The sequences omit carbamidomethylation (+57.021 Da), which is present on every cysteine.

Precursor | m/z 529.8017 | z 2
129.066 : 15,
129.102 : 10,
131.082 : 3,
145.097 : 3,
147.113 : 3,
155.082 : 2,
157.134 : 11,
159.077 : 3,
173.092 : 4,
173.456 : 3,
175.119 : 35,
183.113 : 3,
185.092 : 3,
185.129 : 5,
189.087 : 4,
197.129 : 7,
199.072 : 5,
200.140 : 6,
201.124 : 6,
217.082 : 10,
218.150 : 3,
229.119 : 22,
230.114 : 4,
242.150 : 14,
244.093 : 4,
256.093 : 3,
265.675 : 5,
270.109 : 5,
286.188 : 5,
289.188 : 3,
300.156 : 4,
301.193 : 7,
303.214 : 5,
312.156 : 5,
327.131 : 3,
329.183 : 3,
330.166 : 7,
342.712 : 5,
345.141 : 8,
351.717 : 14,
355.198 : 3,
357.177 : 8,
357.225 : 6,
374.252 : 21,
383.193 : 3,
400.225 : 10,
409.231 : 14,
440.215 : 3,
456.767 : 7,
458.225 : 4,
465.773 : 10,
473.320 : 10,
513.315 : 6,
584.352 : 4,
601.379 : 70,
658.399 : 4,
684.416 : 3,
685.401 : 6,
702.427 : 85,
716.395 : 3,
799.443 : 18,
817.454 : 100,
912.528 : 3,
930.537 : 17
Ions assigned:
| m/z | ion |
|---|---|
| 175.119 | y1 |
| 303.214 | y2 |
| 374.252 | y3 |
| 473.320 | y4 |
| 265.675 | y5(2+) |
| 601.379 | y6 |
| 301.193 | y6(2+) |
| 702.427 | y7 |
| 351.717 | y7(2+) |
| 817.454 | y8 |
| 409.231 | y8(2+) |
| 930.537 | y9 |
| 465.773 | y9(2+) |
| 129.066 | b2 |
| 242.150 | b3 |
| 357.177 | b4 |
| 458.225 | b5 |
| 286.188 | y2-NH3 |
| 357.225 | y3-NH3 |
| 513.315 | y5-NH3 |
| 584.352 | y6-NH3 |
| 684.416 | y7-H2O |
| 685.401 | y7-NH3 |
| 342.712 | y7-H2O(2+) |
| 799.443 | y8-H2O |
| 400.225 | y8-H2O(2+) |
| 912.528 | y9-H2O |
| 456.767 | y9-H2O(2+) |
| 440.215 | b5-H2O |
| 329.183 | a4 |
| 145.097 | TA-CO internal |
| 155.082 | TA-H2O internal |
| 157.134 | AL-CO internal |
| 173.092 | TA internal |
| 185.129 | AL internal |
| 189.087 | DT-CO internal |
| 199.072 | DT-H2O internal |
| 200.140 | AK internal |
| 201.124 | LD-CO internal |
| 217.082 | DT internal |
| 229.119 | LD internal |
| 230.114 | TAG internal |
| 300.156 | ALD internal |
| 312.156 | LDT-H2O internal |
| 330.166 | LDT internal |
| 345.141 | DTAG internal |
Best match: GALDTAGVAKR [0.99]
Modified residues: none
Precursor error: +0.8 ppm
Intensity explained: 90%
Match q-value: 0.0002
Protein: Small ribosomal subunit protein uS12 (rpsL, Q8RIL9)
Organism: Fusobacterium nucleatum
Order taken from the database: G1-A2

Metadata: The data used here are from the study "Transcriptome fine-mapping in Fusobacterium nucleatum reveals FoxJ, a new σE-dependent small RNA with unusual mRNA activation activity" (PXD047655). The material is from Fusobacterium nucleatum subsp. nucleatum ATCC 23726. Gel band excision with in-gel trypsin digestion, or reduction/alkylation, acetone precipitation, Lys-C/trypsin digestion of total protein; nanoLC-MS/MS on Orbitrap Fusion ETD with EASY-nLC 1000; MaxQuant label-free quantification. Sample details: strain: ATCC 23726; material: cells; genome: NZ_CP028109.1. Enzyme used for proteolysis: trypsin. Measured on Orbitrap Fusion (HCD).